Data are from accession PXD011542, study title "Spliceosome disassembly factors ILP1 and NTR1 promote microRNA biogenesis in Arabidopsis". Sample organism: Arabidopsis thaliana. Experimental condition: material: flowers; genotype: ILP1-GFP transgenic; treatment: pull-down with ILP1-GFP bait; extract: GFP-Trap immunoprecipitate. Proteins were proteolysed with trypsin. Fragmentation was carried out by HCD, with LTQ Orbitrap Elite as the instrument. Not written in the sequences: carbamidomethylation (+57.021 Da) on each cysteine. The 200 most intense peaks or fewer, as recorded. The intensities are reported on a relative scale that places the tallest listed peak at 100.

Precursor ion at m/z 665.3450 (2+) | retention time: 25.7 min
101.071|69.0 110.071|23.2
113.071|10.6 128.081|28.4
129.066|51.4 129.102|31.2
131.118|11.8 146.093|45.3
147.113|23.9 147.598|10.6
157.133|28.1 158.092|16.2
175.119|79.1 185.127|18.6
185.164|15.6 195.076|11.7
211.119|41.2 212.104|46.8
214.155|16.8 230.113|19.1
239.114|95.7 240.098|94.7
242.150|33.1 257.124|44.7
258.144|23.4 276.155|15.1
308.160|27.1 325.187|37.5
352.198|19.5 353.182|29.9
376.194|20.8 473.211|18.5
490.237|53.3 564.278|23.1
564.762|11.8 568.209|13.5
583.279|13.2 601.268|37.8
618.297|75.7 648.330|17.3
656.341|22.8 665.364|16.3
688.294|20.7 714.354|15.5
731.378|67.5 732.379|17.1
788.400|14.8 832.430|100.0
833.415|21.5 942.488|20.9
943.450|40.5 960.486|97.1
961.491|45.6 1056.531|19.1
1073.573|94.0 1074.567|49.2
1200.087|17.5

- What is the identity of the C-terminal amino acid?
  That is arginine (R).

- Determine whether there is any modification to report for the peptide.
  No, nothing to report.

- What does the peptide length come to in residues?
  Residues: 11.

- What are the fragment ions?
  175.119 -> y1; 376.194 -> y3; 490.237 -> y4; 618.297 -> y5; 731.378 -> y6; 832.430 -> y7; 960.486 -> y8; 1073.573 -> y9; 257.124 -> b2; 158.092 -> y1-17; 473.211 -> y4-17; 601.268 -> y5-17; 714.354 -> y6-17; 239.114 -> b2-18; 240.098 -> b2-17; 352.198 -> b3-18; 353.182 -> b3-17; 101.071 -> a1; 656.341 -> precursor-18^2; 212.104 -> internal-QT-18; 214.155 -> internal-QI-28; 230.113 -> internal-QT; 242.150 -> internal-QI; 732.379 -> y6+i; 961.491 -> y8+i; 1074.567 -> y9+i

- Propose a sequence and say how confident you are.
  QQIQTIQNSNR
Confidence in the match: 99%

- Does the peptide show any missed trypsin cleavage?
  The peptide contains none.

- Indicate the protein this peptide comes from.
  Agamous-like MADS-box protein AGL11 (AGL11, Q38836), residues 99 to 109; number of other genes with the same peptide: 2.